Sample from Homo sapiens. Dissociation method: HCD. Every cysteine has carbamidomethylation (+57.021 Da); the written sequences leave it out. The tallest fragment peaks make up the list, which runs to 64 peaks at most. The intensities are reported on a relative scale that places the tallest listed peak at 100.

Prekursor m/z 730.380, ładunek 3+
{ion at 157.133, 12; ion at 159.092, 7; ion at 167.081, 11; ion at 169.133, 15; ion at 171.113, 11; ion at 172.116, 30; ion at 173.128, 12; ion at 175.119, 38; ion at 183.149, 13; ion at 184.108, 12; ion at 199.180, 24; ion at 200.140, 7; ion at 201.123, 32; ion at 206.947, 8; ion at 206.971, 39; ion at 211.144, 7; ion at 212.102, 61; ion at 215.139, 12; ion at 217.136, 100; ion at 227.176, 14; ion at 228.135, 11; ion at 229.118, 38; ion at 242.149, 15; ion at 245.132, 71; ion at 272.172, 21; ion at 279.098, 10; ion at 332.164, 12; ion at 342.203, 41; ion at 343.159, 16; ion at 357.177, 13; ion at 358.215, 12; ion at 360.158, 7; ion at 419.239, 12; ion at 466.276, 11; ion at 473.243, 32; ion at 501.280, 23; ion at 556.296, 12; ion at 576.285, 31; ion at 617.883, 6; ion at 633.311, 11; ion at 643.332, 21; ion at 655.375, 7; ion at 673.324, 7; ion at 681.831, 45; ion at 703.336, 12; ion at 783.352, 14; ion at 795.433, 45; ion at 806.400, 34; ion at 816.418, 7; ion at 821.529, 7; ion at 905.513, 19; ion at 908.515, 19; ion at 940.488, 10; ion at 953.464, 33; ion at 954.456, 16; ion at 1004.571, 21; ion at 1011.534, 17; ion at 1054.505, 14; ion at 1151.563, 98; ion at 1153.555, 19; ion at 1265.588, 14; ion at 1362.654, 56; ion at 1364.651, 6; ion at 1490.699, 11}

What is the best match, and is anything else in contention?
1. MLLDLLGAPNPTFYSHFPR, probability 0.99

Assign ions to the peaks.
{"171.11": "int LG", "175.12": "y1+", "184.11": "int PN-CO", "199.18": "int LL-CO", "201.12": "int LD-CO", "212.10": "int PN", "217.14": "a2+", "227.18": "int LL", "229.12": "int LD", "242.15": "int LGA", "245.13": "b2+", "272.17": "y2+", "342.20": "int LLD", "358.22": "b3+", "419.24": "y3+", "473.24": "b4+", "556.30": "y4+", "576.29": "y9++", "633.31": "y10++", "643.33": "y5+", "673.32": "y11-NH3++", "681.83": "y11++", "806.40": "y6+", "953.46": "y7+", "1054.51": "y8+", "1151.56": "y9+", "1265.59": "y10+", "1362.65": "y11+", "1490.70": "y13+"}

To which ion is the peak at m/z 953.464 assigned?
m/z 953.464 corresponds to y7+, i.e. the last 7 residues (FYSHFPR), charge 1+.

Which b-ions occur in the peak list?
b2, b3 and b4.

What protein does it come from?
Glutaminyl-peptide cyclotransferase-like protein (QPCTL, Q9NXS2), residues 266 to 284.